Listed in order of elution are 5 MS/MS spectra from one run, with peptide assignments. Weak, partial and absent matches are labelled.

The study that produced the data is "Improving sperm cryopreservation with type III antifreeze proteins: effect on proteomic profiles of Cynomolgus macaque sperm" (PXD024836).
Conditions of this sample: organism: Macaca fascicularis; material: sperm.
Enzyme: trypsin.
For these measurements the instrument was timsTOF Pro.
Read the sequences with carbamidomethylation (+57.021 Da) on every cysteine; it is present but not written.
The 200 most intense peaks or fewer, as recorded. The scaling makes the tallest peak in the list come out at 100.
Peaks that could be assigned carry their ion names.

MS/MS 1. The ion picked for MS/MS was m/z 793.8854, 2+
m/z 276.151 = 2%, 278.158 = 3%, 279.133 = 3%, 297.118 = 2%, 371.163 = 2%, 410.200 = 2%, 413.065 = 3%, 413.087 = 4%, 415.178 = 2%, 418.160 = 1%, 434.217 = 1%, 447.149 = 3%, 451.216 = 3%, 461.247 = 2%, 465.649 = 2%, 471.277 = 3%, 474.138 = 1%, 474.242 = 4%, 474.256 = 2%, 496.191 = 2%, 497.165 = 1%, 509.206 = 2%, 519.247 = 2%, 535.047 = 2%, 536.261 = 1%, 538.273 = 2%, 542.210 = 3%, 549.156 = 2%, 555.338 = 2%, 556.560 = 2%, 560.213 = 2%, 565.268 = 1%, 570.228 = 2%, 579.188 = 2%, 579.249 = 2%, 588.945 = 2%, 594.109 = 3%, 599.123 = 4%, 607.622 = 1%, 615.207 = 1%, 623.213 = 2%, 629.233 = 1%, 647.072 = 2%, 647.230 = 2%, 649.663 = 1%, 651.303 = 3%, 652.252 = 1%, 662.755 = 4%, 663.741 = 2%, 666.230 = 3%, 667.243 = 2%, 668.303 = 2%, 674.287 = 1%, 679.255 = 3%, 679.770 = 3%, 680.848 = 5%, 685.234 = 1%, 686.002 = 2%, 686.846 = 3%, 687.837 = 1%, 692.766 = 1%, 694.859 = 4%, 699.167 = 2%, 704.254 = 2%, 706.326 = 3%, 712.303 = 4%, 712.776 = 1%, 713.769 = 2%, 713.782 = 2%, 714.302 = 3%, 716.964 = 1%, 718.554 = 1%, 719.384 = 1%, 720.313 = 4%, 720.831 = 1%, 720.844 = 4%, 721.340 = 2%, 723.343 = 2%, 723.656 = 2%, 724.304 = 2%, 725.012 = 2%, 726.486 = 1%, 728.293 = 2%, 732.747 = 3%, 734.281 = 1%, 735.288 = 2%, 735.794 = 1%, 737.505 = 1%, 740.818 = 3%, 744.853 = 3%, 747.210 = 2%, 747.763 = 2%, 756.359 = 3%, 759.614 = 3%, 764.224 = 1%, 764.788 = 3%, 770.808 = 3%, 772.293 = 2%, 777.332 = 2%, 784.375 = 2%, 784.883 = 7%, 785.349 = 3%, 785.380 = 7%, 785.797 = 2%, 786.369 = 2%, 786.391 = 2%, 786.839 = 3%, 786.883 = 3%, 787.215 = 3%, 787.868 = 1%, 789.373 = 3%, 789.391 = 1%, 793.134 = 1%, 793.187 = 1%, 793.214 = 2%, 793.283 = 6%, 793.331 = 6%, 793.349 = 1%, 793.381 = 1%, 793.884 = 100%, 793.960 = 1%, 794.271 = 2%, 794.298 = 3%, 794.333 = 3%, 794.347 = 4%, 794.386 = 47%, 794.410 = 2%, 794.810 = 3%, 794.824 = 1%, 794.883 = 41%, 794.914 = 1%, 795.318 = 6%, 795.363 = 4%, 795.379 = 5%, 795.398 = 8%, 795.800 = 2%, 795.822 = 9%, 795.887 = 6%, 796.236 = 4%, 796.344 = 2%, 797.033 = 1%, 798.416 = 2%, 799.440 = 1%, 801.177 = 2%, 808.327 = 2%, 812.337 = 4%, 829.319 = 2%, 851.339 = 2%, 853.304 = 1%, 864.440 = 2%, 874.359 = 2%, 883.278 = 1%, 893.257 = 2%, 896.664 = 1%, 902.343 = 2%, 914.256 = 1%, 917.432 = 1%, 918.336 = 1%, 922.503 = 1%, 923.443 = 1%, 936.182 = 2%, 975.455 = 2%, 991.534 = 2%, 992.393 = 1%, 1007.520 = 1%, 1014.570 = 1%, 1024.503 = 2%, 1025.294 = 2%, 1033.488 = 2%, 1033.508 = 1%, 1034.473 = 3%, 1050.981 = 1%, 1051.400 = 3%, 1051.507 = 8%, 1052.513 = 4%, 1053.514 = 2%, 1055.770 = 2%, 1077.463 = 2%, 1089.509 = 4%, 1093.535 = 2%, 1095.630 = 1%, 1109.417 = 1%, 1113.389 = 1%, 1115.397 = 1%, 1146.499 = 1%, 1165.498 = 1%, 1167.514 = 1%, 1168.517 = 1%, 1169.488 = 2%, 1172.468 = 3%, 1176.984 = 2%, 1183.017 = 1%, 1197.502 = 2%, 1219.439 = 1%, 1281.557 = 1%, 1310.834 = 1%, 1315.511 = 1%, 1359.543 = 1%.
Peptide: unidentified

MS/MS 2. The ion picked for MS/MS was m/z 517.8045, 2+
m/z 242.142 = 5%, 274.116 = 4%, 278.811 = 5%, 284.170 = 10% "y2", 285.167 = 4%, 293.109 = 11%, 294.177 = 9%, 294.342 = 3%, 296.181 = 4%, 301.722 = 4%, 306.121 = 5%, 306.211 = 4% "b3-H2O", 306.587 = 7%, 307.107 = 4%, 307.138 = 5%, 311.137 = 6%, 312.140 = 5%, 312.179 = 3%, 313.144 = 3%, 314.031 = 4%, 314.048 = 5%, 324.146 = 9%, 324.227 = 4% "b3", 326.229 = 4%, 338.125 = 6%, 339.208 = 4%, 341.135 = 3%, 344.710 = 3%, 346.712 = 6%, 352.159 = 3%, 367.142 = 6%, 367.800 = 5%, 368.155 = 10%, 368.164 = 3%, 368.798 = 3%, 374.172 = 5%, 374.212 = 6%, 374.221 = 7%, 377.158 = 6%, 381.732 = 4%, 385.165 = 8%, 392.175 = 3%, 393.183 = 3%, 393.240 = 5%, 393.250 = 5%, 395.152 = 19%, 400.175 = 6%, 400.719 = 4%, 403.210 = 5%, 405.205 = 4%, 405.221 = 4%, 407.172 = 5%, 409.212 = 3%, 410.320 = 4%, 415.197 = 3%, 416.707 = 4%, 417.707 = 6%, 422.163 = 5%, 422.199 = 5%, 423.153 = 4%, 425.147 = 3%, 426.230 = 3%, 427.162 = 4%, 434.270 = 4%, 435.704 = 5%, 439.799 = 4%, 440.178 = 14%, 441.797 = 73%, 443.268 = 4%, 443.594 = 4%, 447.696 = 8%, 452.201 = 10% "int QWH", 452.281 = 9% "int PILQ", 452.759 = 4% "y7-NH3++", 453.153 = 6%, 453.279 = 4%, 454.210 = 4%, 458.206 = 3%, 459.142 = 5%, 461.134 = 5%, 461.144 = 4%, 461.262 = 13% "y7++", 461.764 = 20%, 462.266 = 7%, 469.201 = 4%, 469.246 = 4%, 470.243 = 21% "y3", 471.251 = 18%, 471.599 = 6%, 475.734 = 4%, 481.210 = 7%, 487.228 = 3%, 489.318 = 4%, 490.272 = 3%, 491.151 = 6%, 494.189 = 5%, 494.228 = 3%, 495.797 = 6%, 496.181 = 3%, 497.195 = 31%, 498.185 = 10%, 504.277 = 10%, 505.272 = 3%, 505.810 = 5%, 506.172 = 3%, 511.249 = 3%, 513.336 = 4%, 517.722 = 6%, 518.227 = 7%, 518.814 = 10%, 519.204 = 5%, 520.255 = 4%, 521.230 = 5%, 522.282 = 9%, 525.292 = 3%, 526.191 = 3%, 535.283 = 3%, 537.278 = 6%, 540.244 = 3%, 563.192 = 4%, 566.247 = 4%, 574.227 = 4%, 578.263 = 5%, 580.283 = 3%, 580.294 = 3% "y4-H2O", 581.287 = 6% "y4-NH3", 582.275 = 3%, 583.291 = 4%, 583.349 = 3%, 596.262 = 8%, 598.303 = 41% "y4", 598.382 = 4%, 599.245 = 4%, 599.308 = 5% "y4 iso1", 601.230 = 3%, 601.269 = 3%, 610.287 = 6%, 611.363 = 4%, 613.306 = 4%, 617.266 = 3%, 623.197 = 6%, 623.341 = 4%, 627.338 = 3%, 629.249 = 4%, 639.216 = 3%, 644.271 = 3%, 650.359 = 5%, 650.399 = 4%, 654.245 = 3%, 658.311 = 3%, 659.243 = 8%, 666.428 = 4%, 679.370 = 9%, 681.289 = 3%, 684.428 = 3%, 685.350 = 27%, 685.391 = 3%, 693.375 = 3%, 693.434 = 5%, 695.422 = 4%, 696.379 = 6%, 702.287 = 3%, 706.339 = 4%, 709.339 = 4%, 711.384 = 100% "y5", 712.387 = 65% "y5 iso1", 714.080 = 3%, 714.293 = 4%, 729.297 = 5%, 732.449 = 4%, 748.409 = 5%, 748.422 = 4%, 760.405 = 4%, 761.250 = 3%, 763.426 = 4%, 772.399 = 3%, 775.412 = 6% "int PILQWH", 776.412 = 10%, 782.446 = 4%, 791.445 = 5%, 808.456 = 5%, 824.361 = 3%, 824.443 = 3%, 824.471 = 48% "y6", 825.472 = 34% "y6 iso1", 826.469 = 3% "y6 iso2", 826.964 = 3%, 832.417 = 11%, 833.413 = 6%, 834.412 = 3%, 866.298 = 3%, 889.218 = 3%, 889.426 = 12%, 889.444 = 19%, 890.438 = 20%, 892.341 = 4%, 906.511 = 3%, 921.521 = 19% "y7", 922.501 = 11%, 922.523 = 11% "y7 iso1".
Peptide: LPILQWHK
Match confidence: 99%
Monoisotopic mass: 1033.6073 Da
Explained intensity: 28%

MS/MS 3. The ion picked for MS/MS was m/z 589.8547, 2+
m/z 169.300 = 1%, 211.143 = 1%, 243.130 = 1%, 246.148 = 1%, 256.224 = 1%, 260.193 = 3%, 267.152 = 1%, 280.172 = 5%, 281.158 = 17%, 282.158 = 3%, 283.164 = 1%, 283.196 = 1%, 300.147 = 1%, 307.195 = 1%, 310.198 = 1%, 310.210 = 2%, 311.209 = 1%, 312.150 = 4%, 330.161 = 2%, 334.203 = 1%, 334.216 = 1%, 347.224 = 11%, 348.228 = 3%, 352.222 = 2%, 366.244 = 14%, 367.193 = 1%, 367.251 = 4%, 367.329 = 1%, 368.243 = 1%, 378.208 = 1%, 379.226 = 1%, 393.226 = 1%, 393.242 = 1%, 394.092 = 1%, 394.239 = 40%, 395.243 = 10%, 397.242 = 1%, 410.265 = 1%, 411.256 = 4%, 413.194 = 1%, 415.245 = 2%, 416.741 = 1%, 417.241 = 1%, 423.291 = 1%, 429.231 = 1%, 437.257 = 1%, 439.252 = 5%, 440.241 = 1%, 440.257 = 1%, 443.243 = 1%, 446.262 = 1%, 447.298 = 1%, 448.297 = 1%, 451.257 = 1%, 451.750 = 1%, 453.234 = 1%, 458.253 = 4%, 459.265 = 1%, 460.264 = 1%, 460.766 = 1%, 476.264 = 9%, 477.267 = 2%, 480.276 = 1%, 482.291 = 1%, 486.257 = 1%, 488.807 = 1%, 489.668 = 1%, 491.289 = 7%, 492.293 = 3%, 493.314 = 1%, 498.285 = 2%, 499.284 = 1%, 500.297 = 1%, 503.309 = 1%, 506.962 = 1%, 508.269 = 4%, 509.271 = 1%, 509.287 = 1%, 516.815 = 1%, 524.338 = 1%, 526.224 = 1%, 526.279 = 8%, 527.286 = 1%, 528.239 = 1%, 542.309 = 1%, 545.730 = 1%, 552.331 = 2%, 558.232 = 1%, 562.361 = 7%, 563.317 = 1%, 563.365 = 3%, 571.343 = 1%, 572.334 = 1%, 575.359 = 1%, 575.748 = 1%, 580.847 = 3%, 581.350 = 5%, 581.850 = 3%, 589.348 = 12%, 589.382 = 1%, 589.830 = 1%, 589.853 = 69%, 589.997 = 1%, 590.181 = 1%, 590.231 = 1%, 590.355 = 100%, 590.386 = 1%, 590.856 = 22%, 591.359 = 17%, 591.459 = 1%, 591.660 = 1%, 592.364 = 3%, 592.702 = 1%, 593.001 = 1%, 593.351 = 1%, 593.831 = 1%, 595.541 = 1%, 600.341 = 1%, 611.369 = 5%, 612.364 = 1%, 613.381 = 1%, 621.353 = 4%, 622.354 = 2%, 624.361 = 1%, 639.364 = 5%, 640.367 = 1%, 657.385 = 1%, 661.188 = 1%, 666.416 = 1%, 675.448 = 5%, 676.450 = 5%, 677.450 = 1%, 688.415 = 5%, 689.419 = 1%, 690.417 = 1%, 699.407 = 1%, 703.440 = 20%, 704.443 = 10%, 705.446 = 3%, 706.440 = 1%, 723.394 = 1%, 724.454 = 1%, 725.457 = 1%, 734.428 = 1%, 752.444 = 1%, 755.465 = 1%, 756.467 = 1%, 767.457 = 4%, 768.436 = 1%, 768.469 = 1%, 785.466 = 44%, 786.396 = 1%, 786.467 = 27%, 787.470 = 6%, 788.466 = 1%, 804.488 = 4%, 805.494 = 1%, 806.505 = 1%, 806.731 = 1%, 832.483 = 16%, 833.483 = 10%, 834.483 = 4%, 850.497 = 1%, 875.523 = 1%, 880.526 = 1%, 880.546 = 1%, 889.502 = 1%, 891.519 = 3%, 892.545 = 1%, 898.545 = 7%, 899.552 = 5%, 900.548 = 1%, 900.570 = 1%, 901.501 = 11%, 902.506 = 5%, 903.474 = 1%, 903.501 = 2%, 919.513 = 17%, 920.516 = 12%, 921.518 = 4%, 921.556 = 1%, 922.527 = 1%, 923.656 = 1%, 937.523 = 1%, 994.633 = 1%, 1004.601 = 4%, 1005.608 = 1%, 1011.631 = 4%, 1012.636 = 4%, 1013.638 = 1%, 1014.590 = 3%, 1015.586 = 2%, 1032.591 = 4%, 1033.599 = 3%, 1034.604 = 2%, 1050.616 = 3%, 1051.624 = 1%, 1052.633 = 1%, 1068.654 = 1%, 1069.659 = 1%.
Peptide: unknown

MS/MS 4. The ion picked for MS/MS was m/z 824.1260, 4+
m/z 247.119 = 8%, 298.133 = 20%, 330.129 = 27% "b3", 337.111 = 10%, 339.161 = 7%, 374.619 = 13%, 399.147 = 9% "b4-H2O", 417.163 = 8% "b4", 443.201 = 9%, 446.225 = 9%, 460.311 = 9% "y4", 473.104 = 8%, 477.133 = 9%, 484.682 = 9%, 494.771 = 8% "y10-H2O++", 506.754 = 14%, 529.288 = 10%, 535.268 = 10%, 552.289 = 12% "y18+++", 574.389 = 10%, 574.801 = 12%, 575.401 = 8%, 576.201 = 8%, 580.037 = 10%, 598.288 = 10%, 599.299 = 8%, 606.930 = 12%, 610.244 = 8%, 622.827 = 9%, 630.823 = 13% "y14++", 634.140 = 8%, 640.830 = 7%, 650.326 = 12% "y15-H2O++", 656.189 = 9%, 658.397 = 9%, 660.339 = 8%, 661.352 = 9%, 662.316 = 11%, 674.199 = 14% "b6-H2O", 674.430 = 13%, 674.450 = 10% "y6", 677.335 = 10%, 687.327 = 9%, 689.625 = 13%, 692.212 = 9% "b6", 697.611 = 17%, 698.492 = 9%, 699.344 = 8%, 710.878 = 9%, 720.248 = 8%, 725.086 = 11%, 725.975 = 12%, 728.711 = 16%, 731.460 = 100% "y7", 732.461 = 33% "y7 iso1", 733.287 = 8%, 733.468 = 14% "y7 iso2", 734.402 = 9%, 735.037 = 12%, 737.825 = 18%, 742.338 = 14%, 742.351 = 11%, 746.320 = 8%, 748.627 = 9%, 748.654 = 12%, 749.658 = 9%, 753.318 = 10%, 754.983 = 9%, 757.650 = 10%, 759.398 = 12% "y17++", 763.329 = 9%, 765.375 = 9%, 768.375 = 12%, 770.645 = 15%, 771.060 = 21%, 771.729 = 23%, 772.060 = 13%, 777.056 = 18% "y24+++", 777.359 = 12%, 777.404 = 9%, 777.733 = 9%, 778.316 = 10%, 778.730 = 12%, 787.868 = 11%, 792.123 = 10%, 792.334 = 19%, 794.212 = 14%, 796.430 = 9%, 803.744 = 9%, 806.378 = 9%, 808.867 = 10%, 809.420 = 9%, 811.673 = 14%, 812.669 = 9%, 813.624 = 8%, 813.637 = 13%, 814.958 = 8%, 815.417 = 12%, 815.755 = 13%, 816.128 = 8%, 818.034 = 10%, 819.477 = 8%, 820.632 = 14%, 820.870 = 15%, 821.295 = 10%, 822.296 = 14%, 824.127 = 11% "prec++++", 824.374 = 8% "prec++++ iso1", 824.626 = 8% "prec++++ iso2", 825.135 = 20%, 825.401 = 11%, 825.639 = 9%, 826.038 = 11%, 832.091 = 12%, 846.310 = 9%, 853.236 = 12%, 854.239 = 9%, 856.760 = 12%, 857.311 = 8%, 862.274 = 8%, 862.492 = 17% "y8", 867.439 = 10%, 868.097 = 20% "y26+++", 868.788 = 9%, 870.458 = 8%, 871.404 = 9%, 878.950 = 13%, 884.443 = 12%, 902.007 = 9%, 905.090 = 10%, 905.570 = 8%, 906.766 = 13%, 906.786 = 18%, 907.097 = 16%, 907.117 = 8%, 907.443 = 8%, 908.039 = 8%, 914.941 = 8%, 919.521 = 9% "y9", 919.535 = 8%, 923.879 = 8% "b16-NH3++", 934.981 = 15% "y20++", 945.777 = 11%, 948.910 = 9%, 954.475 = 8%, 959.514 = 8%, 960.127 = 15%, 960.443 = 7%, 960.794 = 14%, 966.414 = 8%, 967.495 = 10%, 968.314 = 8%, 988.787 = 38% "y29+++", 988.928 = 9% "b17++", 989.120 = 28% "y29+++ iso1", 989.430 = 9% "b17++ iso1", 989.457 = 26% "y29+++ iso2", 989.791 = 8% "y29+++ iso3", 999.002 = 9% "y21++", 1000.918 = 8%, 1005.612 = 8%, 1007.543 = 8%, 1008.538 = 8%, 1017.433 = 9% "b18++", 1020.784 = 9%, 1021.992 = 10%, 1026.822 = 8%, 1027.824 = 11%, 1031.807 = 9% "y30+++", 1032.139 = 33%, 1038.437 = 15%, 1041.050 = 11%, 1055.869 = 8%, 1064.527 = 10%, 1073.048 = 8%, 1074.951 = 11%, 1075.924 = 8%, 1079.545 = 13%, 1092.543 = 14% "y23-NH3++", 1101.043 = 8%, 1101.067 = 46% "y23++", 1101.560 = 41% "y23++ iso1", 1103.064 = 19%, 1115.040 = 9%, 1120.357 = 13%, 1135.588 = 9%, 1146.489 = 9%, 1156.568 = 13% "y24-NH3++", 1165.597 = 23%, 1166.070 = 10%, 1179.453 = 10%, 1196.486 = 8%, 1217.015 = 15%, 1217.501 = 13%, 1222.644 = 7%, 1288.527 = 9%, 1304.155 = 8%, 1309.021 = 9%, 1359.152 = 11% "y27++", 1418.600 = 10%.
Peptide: EAESCDCLQGFQLTHSLGGGT[Dehydrated]GSGMGTLLISK
Match confidence: 10%
Close rivals: EAESCDCLQGFQLTHSLGGGT[Dehydrated]GSGMGTLLLSK, probability 10%; EAESCDCLQGFQLTHSLGGGTGS[Dehydrated]GMGTLLISK, probability 5%

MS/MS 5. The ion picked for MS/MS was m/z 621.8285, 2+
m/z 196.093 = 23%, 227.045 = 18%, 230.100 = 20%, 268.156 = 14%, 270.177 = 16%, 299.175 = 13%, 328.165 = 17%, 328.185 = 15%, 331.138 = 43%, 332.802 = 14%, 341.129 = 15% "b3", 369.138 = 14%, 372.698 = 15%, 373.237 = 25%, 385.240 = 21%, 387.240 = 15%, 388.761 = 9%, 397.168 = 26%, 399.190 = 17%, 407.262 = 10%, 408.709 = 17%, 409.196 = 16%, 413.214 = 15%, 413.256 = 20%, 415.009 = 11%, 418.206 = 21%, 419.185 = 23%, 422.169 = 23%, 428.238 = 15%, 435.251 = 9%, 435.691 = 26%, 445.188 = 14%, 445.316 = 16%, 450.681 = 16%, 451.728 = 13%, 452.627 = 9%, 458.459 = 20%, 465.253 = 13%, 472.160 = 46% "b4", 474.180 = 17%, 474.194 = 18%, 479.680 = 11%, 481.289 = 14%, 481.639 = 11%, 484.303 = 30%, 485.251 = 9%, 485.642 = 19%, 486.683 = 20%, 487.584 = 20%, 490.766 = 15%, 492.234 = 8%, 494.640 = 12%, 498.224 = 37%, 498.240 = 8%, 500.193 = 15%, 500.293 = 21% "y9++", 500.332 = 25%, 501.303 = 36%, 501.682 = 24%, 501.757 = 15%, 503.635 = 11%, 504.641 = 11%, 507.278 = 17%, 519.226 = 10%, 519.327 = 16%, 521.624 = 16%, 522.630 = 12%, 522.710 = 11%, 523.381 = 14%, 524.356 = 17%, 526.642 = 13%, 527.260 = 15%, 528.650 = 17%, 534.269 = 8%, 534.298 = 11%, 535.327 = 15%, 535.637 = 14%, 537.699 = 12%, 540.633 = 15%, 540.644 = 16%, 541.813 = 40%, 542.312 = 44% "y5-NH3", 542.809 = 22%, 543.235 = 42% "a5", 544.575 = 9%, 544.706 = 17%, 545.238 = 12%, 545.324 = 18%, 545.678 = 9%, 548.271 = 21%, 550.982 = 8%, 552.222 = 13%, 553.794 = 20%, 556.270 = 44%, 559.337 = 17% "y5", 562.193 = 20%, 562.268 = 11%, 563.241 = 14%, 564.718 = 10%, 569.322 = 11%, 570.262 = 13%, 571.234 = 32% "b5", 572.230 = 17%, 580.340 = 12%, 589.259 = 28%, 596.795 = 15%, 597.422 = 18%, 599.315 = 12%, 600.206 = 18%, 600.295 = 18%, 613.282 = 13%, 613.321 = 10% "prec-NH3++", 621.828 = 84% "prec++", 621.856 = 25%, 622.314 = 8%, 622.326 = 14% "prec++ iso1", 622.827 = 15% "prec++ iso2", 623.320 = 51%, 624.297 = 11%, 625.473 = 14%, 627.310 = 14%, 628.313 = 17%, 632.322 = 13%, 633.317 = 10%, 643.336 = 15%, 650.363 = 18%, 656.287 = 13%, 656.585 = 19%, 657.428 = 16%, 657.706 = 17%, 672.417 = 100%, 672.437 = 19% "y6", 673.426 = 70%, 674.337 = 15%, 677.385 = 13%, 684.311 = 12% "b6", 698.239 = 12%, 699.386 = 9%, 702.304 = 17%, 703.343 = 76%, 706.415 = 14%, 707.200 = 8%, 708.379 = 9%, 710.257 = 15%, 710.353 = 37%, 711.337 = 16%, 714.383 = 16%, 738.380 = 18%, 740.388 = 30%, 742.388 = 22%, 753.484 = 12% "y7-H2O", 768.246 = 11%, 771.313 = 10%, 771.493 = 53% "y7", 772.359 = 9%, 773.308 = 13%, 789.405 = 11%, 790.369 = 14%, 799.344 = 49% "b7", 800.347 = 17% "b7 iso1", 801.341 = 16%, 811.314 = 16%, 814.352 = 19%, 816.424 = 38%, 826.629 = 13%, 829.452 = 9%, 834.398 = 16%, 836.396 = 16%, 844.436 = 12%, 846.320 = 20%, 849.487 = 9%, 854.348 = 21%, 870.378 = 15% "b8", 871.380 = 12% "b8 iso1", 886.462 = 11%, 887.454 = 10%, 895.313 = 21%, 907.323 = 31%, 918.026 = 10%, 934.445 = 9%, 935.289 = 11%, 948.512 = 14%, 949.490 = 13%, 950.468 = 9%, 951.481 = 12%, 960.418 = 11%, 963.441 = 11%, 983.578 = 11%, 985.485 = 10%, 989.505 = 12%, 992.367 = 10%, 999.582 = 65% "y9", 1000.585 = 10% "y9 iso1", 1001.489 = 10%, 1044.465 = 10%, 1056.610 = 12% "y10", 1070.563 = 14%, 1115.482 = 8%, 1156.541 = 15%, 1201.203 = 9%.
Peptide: [Delta:H(2)C(2)]-CGPMVLDALIK
Match confidence: 85%
Monoisotopic mass: 1241.6512 Da
Explained intensity: 17%